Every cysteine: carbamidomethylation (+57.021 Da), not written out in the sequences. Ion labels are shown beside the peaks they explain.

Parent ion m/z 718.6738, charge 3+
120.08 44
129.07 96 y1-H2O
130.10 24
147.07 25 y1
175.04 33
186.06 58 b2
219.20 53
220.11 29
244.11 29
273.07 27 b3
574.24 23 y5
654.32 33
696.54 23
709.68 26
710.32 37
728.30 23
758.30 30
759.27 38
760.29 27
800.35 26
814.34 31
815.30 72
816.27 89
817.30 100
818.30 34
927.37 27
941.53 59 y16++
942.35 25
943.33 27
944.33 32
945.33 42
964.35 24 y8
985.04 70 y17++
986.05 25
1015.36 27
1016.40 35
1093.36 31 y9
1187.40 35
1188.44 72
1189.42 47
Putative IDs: {"GKSPDGDKYIECTENEAIK": 0.90}
Mods: only the fixed ones
Elemental formula: C90H144N24O35S
Cleavages seen: 6 of 18
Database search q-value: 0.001
Observed mass: 2153.000 Da
Order taken from the database: G1-K2, P4-I10, C12-E14, N15-I18

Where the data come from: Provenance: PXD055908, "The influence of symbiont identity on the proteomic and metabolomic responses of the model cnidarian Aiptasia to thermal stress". Taxonomy: Exaiptasia diaphana. Conditions of this sample: material: host tissue fraction (symbionts removed). The peptides come from proteins digested with trypsin. Run on Orbitrap Fusion Lumos, fragmented with HCD. The fragment scans are low resolution (about ±0.5 m/z).